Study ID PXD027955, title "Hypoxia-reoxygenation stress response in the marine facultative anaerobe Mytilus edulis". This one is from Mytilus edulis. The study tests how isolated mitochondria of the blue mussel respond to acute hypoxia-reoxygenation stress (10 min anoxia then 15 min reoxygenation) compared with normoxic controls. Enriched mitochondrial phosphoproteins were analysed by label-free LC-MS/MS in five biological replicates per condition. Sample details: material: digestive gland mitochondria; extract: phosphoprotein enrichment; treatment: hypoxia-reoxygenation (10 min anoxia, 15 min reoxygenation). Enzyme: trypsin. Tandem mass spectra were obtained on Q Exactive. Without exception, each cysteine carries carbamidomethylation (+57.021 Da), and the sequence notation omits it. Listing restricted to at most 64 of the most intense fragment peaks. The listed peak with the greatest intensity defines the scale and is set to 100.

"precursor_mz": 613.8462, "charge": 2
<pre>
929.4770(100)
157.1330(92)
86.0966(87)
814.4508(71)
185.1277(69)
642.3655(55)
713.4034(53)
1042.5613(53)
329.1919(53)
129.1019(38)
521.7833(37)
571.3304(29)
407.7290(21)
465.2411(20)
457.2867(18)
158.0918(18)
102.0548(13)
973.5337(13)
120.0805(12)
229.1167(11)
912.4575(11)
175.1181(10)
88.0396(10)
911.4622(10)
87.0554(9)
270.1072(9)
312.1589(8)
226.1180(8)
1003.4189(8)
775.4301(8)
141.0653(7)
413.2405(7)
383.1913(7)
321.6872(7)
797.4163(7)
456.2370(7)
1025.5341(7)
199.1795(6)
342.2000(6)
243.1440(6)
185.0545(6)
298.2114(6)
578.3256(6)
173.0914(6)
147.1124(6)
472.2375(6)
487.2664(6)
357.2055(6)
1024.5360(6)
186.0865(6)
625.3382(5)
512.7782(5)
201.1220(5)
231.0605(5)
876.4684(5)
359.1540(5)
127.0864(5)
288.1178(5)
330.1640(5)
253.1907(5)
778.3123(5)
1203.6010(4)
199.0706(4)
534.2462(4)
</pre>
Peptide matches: no confident match